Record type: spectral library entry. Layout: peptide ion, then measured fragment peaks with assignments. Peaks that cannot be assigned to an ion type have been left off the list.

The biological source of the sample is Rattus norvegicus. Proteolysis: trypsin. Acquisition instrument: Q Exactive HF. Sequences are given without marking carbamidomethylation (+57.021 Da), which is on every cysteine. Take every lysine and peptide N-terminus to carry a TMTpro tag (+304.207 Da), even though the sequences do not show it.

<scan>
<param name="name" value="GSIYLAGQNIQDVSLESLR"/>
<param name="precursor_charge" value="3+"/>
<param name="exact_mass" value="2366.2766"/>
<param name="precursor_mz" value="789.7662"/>
<mz>136.076 175.119 186.087 200.139 201.123 228.134 242.150 243.109 244.093 257.125 288.203 300.131 305.215 371.168 375.235 413.214 449.268 504.278 534.358 544.342 562.352 617.362 697.421 704.394 725.416 803.463 810.504 838.500 881.541 909.537 918.490 966.559 1028.538 1029.524 1046.549 1094.619 1159.633 1208.660 1256.651 1273.677 1321.746 1384.706 1401.735 1441.730 1458.756 1512.767 1529.792</mz>
<intensity>24 10 8 5 2 2 2 3 2 3 2 5 2 2 11 2 8 7 6 3 41 7 8 27 100 28 5 57 2 34 33 15 7 12 56 6 19 11 5 18 7 3 3 5 10 2 5</intensity>
<assignment>"imm. Y" "y1" "GQ internal" "NI-CO internal" "SI internal" "NI internal" "IQ internal" "QN internal" "QD internal" "AGQ internal" "y2" "GQN internal" "tag ion" "AGQN internal" "y3" "GQNI internal" "b2" "y4" "a3" "b3-H2O" "b3" "y5" "a4" "y6" "b4" "y7" "a5" "b5" "a6" "b6" "y8" "b7" "y9-H2O" "y9-NH3" "y9" "b8" "y10" "b9" "y11-NH3" "y11" "b10" "y12-NH3" "y12" "y13-NH3" "y13" "y14-NH3" "y14"</assignment>
</scan>
Probability: 0.99

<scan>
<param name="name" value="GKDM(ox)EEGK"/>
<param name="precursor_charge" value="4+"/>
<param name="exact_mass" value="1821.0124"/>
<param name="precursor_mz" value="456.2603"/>
<mz>226.164 241.082 259.093 305.214 362.236 451.320 508.341 619.373 637.383 748.423 766.425 766.543 794.538 881.571 909.565 992.602 1056.600 1121.644 1157.648 1185.643 1250.687</mz>
<intensity>7 4 2 14 5 16 58 8 10 3 3 8 29 2 100 15 27 22 8 15 4</intensity>
<assignment>"y1^2+" "EE-H2O internal" "EE internal" "tag ion" "b1" "y1" "y2" "y3-H2O" "y3" "y4-H2O" "y4" "a2" "b2" "a3" "b3" "b4-CH4SO" "b4" "b5-CH4SO" "a5" "b5" "b6-CH4SO"</assignment>
</scan>
Probability: 0.99

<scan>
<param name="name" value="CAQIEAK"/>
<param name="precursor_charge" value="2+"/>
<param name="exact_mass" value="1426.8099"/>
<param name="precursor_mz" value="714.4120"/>
<mz>305.214 374.236 437.250 451.320 465.245 508.287 522.357 536.282 633.389 636.346 651.400 664.341 705.409 705.899 749.430 764.483 777.424 874.531 875.515 878.472 892.541 906.467 949.510 963.578 977.504 1427.817</mz>
<intensity>8 1 4 12 13 2 14 9 2 5 16 26 2 3 4 12 18 1 2 2 5 23 1 9 11 100</intensity>
<assignment>"tag ion" "y4-NH3^2+" "a1" "y1" "b1" "a2" "y2" "b2" "y3-H2O" "a3" "y3" "b3" "p-H2O^2+" "p-NH3^2+" "a4" "y4" "b4" "y5-H2O" "y5-NH3" "a5" "y5" "b5" "a6" "y6" "b6" "p"</assignment>
</scan>
Probability: 0.99

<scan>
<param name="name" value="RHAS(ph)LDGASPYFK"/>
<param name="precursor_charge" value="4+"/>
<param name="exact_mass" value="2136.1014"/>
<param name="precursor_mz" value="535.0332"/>
<mz>110.071 112.087 120.081 136.076 233.128 261.123 305.214 335.209 451.319 510.538 598.388 738.432 761.452 851.517 966.544 1023.564 1064.521 1094.603 1121.541 1181.632 1192.578 1251.612 1261.599 1278.688 1279.609 1441.751</mz>
<intensity>13 4 74 11 16 5 14 4 100 3 71 8 15 8 21 18 16 23 15 43 20 5 78 4 9 6</intensity>
<assignment>"imm. H" "imm. R-NH3" "imm. F" "imm. Y" "PY-CO internal" "PY internal" "tag ion" "b3^2+" "y1" "p-H3PO4^4+" "y2" "b4-H3PO4" "y3" "b5-H3PO4" "b6-H3PO4" "b7-H3PO4" "b6" "b8-H3PO4" "b7" "b9-H3PO4" "b8" "a9" "b9-H2O" "b10-H3PO4" "b9" "b11-H3PO4"</assignment>
</scan>
Probability: 0.95